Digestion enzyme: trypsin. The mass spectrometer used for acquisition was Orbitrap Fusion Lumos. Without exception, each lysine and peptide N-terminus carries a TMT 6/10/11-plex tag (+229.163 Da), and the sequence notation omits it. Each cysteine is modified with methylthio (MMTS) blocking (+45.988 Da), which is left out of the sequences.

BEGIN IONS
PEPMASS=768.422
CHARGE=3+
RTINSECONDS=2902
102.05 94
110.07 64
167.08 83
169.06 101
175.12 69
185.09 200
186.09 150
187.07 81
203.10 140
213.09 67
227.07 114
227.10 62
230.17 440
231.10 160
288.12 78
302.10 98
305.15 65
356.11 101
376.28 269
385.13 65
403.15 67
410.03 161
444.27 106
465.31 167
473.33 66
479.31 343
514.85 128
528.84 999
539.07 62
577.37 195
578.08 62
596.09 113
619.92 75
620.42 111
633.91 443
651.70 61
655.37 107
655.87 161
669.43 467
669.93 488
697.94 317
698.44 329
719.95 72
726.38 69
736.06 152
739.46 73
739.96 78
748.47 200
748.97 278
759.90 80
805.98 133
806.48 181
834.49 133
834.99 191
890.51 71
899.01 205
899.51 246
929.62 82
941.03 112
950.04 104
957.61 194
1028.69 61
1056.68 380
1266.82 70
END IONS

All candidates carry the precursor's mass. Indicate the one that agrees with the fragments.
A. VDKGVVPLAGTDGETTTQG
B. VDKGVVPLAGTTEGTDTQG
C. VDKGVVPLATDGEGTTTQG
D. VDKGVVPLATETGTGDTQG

The answer is A. Count the b and y ions that match: 15 for A, 12 for B, 13 for C and 12 for D.

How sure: near certain, 99%
Annotation: {"102.05": "immonium E", "185.09": "internal TT-H2O", "186.09": "y2-H2O", "187.07": "y2-NH3", "203.10": "internal TT", "213.09": "internal ET-H2O", "230.17": "tag ion", "231.10": "internal ET", "288.12": "y3-NH3", "302.10": "internal DGE", "305.15": "y3", "403.15": "internal TDGE", "444.27": "b2", "479.31": "b5^2+", "528.84": "b6^2+", "577.37": "b7^2+", "633.91": "b8^2+", "669.43": "b9^2+", "669.93": "b9^2+ M+1", "697.94": "b10^2+", "698.44": "b10^2+ M+1", "739.46": "b11-H2O^2+", "739.96": "b11-H2O^2+ M+1", "748.47": "b11^2+", "748.97": "b11^2+ M+1", "805.98": "b12^2+", "806.48": "b12^2+ M+1", "834.49": "b13^2+", "834.99": "b13^2+ M+1", "890.51": "b14-NH3^2+", "899.01": "b14^2+", "899.51": "b14^2+ M+1", "929.62": "a5", "957.61": "b5", "1028.69": "a6", "1056.68": "b6", "1266.82": "b8"}